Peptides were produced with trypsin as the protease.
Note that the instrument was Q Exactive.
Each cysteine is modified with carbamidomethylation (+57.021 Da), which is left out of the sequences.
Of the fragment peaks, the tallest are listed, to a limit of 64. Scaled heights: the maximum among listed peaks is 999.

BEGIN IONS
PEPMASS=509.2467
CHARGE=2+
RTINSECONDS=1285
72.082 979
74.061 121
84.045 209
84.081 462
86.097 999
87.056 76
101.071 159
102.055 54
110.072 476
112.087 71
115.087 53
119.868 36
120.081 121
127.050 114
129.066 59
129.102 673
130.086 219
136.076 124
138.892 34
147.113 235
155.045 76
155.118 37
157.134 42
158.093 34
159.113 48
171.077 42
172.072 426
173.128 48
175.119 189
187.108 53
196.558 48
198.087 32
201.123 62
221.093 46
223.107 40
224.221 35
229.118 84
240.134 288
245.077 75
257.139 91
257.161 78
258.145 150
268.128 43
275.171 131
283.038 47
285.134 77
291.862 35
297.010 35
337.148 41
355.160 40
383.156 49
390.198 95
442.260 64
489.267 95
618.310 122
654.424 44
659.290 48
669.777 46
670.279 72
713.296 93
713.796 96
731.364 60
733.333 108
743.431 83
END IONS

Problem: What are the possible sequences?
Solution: GNIDEVDQK
How sure: very high, 99%

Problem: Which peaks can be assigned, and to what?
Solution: 86.097 (immonium L/I), 72.082 (immonium V), 129.102 (y1-H2O), 84.081 (immonium K-NH3), 172.072 (b2), 147.113 (y1), 130.086 (y1-NH3), 84.045 (immonium E-H2O), 101.071 (immonium Q), 258.145 (y2-NH3), 275.171 (y2), 618.310 (y5), 733.333 (y6), 390.198 (y3), 489.267 (y4), 229.118 (internal ID), 257.161 (a3), 155.045 (b2-NH3), 87.056 (immonium N), 245.077 (internal DE), 201.123 (internal ID-CO), 102.055 (immonium E), 383.156 (b4-NH3), 268.128 (b3-NH3)

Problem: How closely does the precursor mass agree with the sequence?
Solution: Calculated m/z: 509.2460; error: +1.4 ppm.